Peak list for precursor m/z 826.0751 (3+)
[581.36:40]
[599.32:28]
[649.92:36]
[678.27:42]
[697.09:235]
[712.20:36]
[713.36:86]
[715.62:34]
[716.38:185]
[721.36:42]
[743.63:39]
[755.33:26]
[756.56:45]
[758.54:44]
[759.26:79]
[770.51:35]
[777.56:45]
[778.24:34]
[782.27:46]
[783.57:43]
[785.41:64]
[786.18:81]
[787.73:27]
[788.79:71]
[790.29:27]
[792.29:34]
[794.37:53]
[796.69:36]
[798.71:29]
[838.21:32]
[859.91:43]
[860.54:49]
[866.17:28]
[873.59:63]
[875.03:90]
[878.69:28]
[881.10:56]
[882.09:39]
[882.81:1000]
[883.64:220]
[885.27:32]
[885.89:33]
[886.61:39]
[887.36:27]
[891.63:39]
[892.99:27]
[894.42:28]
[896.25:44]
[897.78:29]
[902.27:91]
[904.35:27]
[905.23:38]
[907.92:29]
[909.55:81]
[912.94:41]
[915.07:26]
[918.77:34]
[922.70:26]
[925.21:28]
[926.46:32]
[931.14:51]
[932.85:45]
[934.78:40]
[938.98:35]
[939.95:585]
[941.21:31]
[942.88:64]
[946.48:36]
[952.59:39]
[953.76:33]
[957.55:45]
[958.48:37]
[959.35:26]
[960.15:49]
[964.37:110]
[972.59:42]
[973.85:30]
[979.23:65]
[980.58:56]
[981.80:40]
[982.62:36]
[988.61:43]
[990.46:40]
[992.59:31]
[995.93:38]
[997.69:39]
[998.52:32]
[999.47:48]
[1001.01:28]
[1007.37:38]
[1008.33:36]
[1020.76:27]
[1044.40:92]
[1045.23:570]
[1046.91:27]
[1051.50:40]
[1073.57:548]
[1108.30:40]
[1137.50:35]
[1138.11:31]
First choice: DSEGPLNPLQASYFAKVNEHFL (0.99)
Elemental formula: C113H166N28O35; Calculated mass: 2475.2070 Da; Matched intensity: 29%; Backbone bonds with an ion: 5 of 21; Organism: Schizosaccharomyces pombe; Residues whose order the peaks leave open: D1-G4, P5-L6, P8-Q10, A11-V17, N18-L22
Fragment ions: b_6+ (599.32), y_18+++ (697.09), b_7+ or y_12++ (713.36), y_15++ (882.81), b_17++ (909.55), y_16++ (939.95), y_18++ (1044.40), b_10+ (1051.50)

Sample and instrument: Species: Schizosaccharomyces pombe OY26. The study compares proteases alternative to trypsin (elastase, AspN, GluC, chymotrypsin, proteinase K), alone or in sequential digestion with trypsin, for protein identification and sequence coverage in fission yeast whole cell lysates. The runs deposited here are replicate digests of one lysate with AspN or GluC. Recorded for this sample: strain: oy26; material: whole cell lysate; extract: in-gel digest with AspN. Digestion enzyme: Asp-N. The spectra come from LTQ Orbitrap Elite, and fragmentation was by CID. Fragment tolerance: 0.5 m/z.